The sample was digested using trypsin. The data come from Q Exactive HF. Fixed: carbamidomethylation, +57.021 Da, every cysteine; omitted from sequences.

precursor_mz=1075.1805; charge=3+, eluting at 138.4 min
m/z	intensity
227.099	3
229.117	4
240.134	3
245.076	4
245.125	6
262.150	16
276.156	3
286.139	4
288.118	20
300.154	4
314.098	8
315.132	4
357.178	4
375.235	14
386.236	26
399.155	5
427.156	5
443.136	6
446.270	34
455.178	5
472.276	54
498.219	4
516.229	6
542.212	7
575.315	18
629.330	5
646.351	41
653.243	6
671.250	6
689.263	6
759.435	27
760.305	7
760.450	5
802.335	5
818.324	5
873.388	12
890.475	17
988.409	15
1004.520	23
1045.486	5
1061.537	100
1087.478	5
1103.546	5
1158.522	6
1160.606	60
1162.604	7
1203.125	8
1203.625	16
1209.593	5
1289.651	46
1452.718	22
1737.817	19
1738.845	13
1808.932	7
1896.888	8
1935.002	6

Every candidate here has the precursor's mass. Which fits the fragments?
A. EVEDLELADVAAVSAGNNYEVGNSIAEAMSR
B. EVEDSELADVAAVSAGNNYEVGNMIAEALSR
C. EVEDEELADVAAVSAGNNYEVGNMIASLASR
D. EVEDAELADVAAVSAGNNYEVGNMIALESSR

B = EVEDSELADVAAVSAGNNYEVGNMIAEALSR.

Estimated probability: 90%
Peak assignments: 262.150 [y2], 375.235 [y3], 446.270 [y4], 575.315 [y5], 646.351 [y6], 759.435 [y7], 890.475 [y8], 1004.520 [y9], 1061.537 [y10], 1160.606 [y11], 1289.651 [y12], 1452.718 [y13], 1737.817 [y16], 229.117 [b2], 689.263 [b6], 802.335 [b7], 873.388 [b8], 988.409 [b9], 1087.478 [b10], 1158.522 [b11], 245.125 [y2-17], 629.330 [y6-17], 455.178 [b4-18], 542.212 [b5-18], 671.250 [b6-18], 245.076 [internal ED], 286.139 [internal ADV], 300.154 [internal LAD], 357.178 [internal ADVA]